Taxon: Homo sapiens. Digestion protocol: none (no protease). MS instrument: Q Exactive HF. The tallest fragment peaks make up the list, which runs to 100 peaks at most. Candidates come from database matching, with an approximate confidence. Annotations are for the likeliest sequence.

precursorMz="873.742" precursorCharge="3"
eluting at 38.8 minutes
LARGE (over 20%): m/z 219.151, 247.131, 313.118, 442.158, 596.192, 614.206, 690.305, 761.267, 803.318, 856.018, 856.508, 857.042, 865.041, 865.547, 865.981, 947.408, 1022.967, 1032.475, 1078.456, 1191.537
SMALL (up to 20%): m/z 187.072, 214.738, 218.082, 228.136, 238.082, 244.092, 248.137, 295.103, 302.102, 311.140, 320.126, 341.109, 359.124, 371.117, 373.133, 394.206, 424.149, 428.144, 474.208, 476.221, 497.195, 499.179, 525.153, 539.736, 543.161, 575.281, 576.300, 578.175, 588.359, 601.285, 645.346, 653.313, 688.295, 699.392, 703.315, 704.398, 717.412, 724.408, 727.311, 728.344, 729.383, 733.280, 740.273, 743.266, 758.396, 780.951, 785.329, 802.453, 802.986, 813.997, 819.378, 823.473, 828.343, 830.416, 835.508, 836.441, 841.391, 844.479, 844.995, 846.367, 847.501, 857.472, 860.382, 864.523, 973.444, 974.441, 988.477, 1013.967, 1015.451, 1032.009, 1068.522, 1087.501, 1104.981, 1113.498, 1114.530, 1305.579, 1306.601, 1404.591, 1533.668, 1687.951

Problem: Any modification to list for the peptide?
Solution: Negative.

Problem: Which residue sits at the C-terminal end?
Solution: E = glutamate.

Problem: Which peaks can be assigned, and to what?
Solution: 247.131 y2, 973.444 y8, 1087.501 y9, 1022.967 y17^2, 476.221 b4, 575.281 b5, 690.305 b6, 947.408 b8, 474.208 b8^2, 1078.456 b9, 539.736 b9^2, 1191.537 b10, 1305.579 b11, 988.477 b17^2, 1113.498 b19^2, 828.343 y7-NH3, 1013.967 y17-H2O^2, 1104.981 b19-NH3^2, 373.133 internal DEQ, 974.441 y8 13C

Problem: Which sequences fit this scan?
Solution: SMKEVDEQMLNVQNKNSSYFVE
Probability correct: 0.99
Other candidates: nothing close

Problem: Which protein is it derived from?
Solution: Tubulin beta-4B chain (TUBB4B, P68371), residues 322 to 343; number of other genes with the same peptide: 3.

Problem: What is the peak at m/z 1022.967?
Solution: Identity of m/z 1022.967: y17^2 - the last 17 residues (DEQMLNVQNKNSSYFVE), charge 2+.